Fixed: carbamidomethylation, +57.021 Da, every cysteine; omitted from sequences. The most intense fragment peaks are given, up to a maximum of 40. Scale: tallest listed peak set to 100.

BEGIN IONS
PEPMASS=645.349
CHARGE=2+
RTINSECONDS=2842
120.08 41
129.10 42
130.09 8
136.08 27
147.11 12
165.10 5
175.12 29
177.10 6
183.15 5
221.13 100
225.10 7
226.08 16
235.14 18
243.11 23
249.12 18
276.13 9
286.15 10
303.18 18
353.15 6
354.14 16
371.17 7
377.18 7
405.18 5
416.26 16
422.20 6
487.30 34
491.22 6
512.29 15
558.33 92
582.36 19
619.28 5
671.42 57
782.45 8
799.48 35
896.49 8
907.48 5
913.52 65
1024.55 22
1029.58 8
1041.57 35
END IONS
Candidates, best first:
- TFQNQIAAIQR (0.99)
Chemical formula: C56H92N18O17 | Calculated mass: 1288.6888 Da | Share of listed intensity explained: 74% | Protein: Integrator complex subunit 1 (Ints1, Q6P4S8) | Location: 579-589 | Taxon: Mus musculus | Observed mass: 1288.683 Da | Order taken from the database: T1-F2
Annotation: immonium F at 120.08, y1 at 175.12, a2 at 221.13, internal-QN at 243.11, b2 at 249.12, internal-FQ at 276.13, y2-NH3 at 286.15, y2 at 303.18, internal-QNQ at 371.17, b3 at 377.18, y3 at 416.26, y4 at 487.30, b4 at 491.22, y5 at 558.33, b5 at 619.28, y6 at 671.42, y7-NH3 at 782.45, y7 at 799.48, y8-NH3 at 896.49, y8 at 913.52, y9-NH3 at 1024.55, y9 at 1041.57

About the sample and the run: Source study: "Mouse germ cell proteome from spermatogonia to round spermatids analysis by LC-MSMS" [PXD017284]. The sample derives from Mus musculus. Experimental condition: material: male germ cells; fraction: fraction 4. Proteolytic enzyme: trypsin. Instrument and fragmentation method: Q Exactive HF, HCD.